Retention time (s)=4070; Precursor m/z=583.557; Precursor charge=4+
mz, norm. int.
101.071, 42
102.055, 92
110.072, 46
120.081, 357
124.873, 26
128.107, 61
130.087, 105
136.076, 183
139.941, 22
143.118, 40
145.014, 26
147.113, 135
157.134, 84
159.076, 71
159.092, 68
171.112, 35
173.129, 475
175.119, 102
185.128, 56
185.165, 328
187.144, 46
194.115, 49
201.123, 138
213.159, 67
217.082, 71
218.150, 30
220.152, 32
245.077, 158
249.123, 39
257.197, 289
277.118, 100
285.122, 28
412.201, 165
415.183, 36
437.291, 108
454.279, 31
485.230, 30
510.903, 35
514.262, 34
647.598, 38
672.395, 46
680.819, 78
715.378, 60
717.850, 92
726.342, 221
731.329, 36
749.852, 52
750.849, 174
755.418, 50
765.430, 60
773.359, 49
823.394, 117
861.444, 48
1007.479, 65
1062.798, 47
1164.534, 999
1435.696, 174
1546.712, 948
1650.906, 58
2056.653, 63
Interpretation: LVDELGLDEIKVPSPPDTHEK, 0.90
Modifications: none
Monoisotopic mass: 2330.2006 Da
Explained intensity: 19%
Bond coverage: 6 of 20
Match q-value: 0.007
From protein: Uncharacterized protein (CG2164, Q8IMJ2)
Position in protein: 248-268
Order not shown by the fragments: L1-V2, D3-V12, P13-S14, P16-D17, T18-E20
Fragment ions: 102.055 = Imm-E, 110.072 = Imm-H, 130.087 = y1-NH3, 147.113 = y1, 185.165 = a2, 213.159 = b2, 249.123 = y4-NH3²⁺, 412.201 = y7²⁺, 514.262 = y4, 726.342 = y6, 823.394 = y7, 1007.479 = y9

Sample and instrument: Organism(s): Drosophila melanogaster. Conditions of this sample: strain: w1118; material: sperm from seminal vesicles; time: 7 days old; medium: cornmeal medium. The protease used was trypsin. MS used: Q Exactive.